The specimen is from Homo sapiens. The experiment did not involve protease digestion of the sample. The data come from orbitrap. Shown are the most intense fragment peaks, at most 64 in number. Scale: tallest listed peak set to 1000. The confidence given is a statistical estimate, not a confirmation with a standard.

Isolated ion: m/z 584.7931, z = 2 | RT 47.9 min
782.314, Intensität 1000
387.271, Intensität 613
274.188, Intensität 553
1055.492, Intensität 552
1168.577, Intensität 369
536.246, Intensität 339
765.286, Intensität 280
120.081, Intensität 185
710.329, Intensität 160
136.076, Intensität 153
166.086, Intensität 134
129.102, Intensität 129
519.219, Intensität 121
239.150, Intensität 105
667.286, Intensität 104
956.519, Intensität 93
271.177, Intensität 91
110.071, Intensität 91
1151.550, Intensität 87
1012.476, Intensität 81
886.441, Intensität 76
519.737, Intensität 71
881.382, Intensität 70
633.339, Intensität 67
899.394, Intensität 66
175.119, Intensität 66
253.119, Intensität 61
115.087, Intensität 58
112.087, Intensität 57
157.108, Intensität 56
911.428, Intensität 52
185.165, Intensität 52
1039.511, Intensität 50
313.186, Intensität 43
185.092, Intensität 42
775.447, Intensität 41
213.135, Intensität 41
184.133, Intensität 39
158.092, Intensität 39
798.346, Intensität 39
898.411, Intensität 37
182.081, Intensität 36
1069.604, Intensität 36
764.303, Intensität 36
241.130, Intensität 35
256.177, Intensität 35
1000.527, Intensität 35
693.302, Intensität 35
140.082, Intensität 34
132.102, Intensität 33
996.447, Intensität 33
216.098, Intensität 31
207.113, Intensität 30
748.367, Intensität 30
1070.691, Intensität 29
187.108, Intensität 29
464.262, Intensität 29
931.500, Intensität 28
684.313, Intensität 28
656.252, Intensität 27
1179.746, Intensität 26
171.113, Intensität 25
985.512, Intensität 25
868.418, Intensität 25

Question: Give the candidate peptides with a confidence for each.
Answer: RTYDMDVRL - 99%

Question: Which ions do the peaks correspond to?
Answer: 782.314 b6 | 387.271 y3 | 1168.577 precursor | 536.246 b4 | 765.286 b6-NH3 | 136.076 Y immonium | 519.219 b4-NH3 | 667.286 b5 | 271.177 y2-NH3 | 1012.476 y8 | 881.382 b7 | 633.339 y5 | 112.087 R-NH3 immonium | 911.428 y7 | 764.303 b6-H2O | 241.130 b2-NH3 | 256.177 int(VR) | 132.102 y1 | 748.367 y6

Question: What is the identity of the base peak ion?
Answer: That's b6 at m/z 782.314, in other words the first 6 residues (RTYDMD), charge 1+.

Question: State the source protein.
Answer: Gamma-tubulin complex component 6 (TUBGCP6, Q96RT7), residues 222 to 230.

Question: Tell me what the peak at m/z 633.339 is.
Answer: Peak m/z 633.339 -> y5: the last 5 residues (MDVRL), charge 1+.